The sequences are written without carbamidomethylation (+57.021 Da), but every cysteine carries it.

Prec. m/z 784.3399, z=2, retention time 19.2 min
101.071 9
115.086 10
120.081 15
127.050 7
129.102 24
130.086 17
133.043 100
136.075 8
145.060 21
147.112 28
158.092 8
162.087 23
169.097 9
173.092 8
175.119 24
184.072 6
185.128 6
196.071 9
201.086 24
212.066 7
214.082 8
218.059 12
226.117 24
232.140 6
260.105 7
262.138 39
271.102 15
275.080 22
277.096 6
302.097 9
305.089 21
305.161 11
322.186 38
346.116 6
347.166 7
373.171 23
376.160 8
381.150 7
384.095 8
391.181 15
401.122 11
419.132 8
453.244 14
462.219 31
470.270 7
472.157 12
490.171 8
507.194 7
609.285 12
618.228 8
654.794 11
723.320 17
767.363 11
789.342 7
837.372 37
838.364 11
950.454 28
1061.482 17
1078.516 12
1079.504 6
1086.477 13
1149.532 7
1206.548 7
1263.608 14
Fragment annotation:
y1: 147.112
y2: 262.138
y3: 391.181
y4: 462.219
y5: 609.285
y6: 723.320
y7: 837.372
y8: 950.454
y9: 1078.516
b2: 145.060
b3: 305.089
b5: 419.132
b6: 490.171
b7: 618.228
y1-H2O: 129.102
y1-NH3: 130.086
y3-H2O: 373.171
y9-NH3: 1061.482
b2-H2O: 127.050
b5-H2O: 401.122
b6-H2O: 472.157
a3: 277.096
int. AE-CO: 173.092
int. AE: 201.086
int. GC: 218.059
int. GCG: 275.080
int. CGGA: 346.116
int. NNF: 376.160
Q immonium: 101.071
F immonium: 120.081
C(cam) immonium: 133.043
Proposed peptide: SGCGGAQINNFAEDK
Posterior probability: 99%
Other possibilities: n/a
Elemental formula: C63H98N20O25S
Intensity explained: 62%
Protein match: Uncharacterized protein (LOC106570873, A0ABM3CXL7)
Protein's organism: Salmo salar

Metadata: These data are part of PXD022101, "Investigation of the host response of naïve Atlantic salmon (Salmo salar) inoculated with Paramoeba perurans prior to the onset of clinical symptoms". The sample under study is from Salmo salar. Sample conditions: material: blood serum. The protein sample was treated with trypsin for digestion. The fragmentation method was HCD, and the measurements were made on Q Exactive.